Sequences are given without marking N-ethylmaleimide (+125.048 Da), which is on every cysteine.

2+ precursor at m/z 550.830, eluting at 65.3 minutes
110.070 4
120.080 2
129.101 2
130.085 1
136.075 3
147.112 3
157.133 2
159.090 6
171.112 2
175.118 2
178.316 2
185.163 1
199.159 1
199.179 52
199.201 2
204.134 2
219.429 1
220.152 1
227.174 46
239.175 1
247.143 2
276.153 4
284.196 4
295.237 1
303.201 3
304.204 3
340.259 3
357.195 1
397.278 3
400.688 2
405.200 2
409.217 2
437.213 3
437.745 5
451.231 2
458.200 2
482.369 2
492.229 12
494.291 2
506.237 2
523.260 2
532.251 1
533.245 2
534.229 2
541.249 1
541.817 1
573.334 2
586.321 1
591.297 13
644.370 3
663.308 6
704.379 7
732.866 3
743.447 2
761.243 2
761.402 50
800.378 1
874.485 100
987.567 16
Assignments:
m/z 129.101: y_1-H2O
m/z 130.085: y_1-NH3
m/z 147.112: y_1
m/z 171.112: int(LG)
m/z 199.179: a_2
m/z 227.174: b_2
m/z 276.153: y_2
m/z 284.196: int(LLG)
m/z 340.259: b_3
m/z 397.278: b_4
m/z 405.200: y_3
m/z 437.745: y_8 2+
m/z 492.229: y_4
m/z 494.291: y_9 2+
m/z 541.817: p-H2O 2+
m/z 591.297: y_5
m/z 704.379: y_6
m/z 761.402: y_7
m/z 874.485: y_8
m/z 987.567: y_9
First choice: ILLGLVSEEK (secure, 99%)
Chemical formula: C50H89N11O16
Cleavages seen: 9 of 9
Protein match: Eukaryotic translation initiation factor 3 subunit A (TIF32, A0A061BH40)
Residues whose order the peaks leave open: none

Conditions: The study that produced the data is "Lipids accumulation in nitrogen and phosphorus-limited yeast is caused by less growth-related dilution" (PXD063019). The study's record names Yarrowia lipolytica and Rhodotorula toruloides. Sample details: strain: IFO0880; material: cells; method: label-free data-dependent acquisition, Orbitrap Fusion Lumos. Proteins were subjected to digestion with trypsin. MS/MS fragmentation: HCD.